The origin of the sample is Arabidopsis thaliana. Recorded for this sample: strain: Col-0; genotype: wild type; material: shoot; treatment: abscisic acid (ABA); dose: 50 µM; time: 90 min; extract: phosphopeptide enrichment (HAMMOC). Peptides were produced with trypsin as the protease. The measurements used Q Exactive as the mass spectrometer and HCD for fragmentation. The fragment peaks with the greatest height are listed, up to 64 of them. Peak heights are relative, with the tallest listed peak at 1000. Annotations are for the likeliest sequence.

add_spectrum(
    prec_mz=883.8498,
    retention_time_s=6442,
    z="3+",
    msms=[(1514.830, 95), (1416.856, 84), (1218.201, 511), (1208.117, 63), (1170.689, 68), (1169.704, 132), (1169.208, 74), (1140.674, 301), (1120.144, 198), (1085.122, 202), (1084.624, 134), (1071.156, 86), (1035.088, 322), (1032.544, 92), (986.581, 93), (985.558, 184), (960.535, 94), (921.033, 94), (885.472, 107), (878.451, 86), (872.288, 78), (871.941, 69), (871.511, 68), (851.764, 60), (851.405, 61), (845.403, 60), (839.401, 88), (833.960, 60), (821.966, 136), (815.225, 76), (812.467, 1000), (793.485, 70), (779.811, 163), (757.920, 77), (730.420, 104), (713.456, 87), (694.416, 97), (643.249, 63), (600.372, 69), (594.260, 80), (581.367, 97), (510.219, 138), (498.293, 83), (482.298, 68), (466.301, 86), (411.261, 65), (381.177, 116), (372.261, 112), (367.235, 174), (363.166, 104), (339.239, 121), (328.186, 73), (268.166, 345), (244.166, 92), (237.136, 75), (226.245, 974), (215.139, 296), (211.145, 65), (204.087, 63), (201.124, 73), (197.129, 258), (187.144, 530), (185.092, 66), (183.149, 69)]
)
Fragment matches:
| m/z | ion |
|---|---|
| 187.144 | a2 |
| 197.129 | b2-H2O |
| 215.139 | b2 |
| 244.166 | y2 |
| 268.166 | int PVA |
| 328.186 | int VVE |
| 367.235 | int PVAV |
| 372.261 | y3 |
| 411.261 | b4 |
| 466.301 | int PVAVV |
| 482.298 | b5 |
| 581.367 | b6 |
| 600.372 | y5 |
| 713.456 | y6 |
| 757.920 | y13²⁺ |
| 812.467 | y22³⁺ |
| 821.966 | y14²⁺ |
| 921.033 | y16²⁺ |
| 960.535 | b18-NH3²⁺ |
| 985.558 | y17²⁺ |
| 1035.088 | y18²⁺ |
| 1071.156 | y20-H3PO4²⁺ |
| 1084.624 | y19²⁺ |
| 1085.122 | y19²⁺+i |
| 1120.144 | y20²⁺ |
| 1169.208 | y22-H3PO4²⁺ |
| 1169.704 | y22-H3PO4²⁺+i |
| 1218.201 | y22²⁺ |
| 1416.856 | y13-H3PO4 |
| 1514.830 | y13 |
Candidate peptides: {"TLPVAVVEVVKPES[Phospho]PVLVIVEKPK": 0.99}
Precursor mass error: +4.0 ppm; Bonds covered: 12 of 23; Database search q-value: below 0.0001; Observed mass: 2648.528 Da